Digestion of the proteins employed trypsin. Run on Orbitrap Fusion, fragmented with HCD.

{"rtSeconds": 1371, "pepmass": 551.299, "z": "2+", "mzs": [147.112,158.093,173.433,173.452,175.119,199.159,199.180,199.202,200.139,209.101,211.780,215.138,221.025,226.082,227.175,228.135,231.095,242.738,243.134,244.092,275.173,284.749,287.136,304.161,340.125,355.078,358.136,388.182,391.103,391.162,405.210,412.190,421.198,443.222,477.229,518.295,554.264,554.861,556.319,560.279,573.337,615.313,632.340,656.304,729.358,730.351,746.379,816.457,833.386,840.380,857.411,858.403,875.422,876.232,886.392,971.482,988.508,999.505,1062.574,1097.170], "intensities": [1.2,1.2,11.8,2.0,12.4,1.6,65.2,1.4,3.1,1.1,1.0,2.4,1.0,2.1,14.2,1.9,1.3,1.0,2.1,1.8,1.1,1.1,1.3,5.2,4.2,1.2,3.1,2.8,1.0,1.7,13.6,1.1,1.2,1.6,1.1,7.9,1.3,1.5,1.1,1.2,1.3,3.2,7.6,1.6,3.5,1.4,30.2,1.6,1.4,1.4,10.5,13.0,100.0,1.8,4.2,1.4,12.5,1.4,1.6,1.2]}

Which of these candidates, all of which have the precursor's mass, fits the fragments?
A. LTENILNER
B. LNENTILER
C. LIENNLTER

Chosen: C (LIENNLTER). Matched fragment ions of the b and y series: 4 for A, 4 for B and 9 for C.

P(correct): 99%
Labelled peaks: y1-17 (158.093) | y1 (175.119) | a2 (199.180) | internal NL-28 (200.139) | internal LT (215.138) | internal EN-18 (226.082) | b2 (227.175) | internal NL (228.135) | internal IE (243.134) | internal EN (244.092) | y2-17 (287.136) | y2 (304.161) | internal ENN-18 (340.125) | internal ENN (358.136) | y3-17 (388.182) | y3 (405.210) | internal NNLT (443.222) | y4 (518.295) | y5-17 (615.313) | y5 (632.340) | y6-17 (729.358) | y6 (746.379) | y7-18 (857.411) | y7-17 (858.403) | y7 (875.422) | y8-17 (971.482) | y8 (988.508)